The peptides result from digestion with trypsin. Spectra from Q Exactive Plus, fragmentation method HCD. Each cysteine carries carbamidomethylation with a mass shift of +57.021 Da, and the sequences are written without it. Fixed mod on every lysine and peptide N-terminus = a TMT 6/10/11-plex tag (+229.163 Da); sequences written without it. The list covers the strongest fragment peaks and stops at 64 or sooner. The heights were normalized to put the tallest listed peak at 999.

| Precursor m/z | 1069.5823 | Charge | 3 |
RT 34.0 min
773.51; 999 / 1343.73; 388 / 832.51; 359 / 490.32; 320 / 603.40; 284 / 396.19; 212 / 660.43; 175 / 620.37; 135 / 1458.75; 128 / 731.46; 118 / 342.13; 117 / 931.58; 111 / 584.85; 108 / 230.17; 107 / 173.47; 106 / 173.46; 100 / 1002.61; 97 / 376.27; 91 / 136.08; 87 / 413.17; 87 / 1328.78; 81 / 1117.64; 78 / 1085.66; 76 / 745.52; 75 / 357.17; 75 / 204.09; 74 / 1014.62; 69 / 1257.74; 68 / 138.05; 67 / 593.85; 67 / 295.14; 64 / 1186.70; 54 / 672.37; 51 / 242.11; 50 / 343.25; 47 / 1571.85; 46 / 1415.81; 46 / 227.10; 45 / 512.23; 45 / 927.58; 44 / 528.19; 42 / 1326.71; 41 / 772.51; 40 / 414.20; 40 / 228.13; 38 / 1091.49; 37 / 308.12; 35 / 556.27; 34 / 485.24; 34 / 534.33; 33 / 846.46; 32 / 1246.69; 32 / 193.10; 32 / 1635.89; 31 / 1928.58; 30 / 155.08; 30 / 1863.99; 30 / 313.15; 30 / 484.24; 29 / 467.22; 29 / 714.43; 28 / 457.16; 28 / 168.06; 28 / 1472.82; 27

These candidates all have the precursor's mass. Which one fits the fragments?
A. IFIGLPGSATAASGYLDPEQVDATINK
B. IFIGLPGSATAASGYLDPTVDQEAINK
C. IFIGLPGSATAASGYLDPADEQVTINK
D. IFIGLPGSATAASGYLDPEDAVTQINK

D, namely IFIGLPGSATAASGYLDPEDAVTQINK.

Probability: 99%
Marked peaks: 773.51 -> b5; 1343.73 -> y10; 832.51 -> y5; 490.32 -> b2; 603.40 -> b3; 660.43 -> b4; 1458.75 -> y11; 731.46 -> y4; 342.13 -> internal-DPE; 931.58 -> y6; 230.17 -> whole tag; 1002.61 -> y7; 376.27 -> y1; 136.08 -> imm Y; 413.17 -> internal-PEDA; 1328.78 -> b12; 1117.64 -> y8; 1085.66 -> b9; 745.52 -> a5; 1014.62 -> b8; 1257.74 -> b11; 1186.70 -> b10; 672.37 -> y10(2+); 242.11 -> internal-PGS; 343.25 -> b1; 1571.85 -> y12; 1415.81 -> b13; 227.10 -> internal-PE; 512.23 -> internal-PEDAV; 927.58 -> b7; 1326.71 -> y10-NH3; 414.20 -> internal-PGSAT; 228.13 -> internal-IN; 308.12 -> internal-SGY; 485.24 -> internal-PGSATA; 1246.69 -> y9; 1635.89 -> b15; 155.08 -> internal-PG; 1863.99 -> b17; 313.15 -> internal-PGSA; 714.43 -> y4-NH3; 457.16 -> internal-DPED; 1472.82 -> b14